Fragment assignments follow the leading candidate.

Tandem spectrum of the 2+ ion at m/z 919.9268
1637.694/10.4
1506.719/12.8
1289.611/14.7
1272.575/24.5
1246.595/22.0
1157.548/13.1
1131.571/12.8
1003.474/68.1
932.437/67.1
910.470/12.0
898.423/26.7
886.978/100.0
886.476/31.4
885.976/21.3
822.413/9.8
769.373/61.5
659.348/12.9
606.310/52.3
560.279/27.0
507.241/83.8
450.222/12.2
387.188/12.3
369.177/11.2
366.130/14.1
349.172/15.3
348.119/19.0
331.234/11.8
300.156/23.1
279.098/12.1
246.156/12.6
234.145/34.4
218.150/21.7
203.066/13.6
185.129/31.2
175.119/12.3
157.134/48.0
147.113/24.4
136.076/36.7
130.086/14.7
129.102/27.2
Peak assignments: 147.113 (y(1)), 234.145 (y(2)), 349.172 (y(3)), 450.222 (y(4)), 507.241 (y(5)), 606.310 (y(6)), 769.373 (y(7)), 932.437 (y(8)), 1003.474 (y(9)), 1289.611 (y(11)), 185.129 (b(2)), 300.156 (b(3)), 387.188 (b(4)), 129.102 (y(1)-H2O), 130.086 (y(1)-NH3), 1157.548 (y(10)-NH3), 1272.575 (y(11)-NH3), 1637.694 (y(14)-NH3), 369.177 (b(4)-H2O), 157.134 (a(2)), 203.066 (DS internal), 279.098 (YD internal), 348.119 (DSY-H2O internal), 366.130 (DSY internal), 136.076 (imm Y)
Possible sequences:
1) ALDSYDK[Carbamyl]AYYVGTDSK: very likely, 90%
Elemental formula: C81H119N19O30 | Monoisotopic mass: 1837.8370 Da | Bond coverage: 13 of 15 | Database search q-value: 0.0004 | Measured neutral mass: 1837.839 Da | Stretches of unproven order: A1-L2, D6-K7

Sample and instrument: Protein cleavage by trypsin. Fragmentation was carried out by HCD, with Q Exactive HF as the instrument.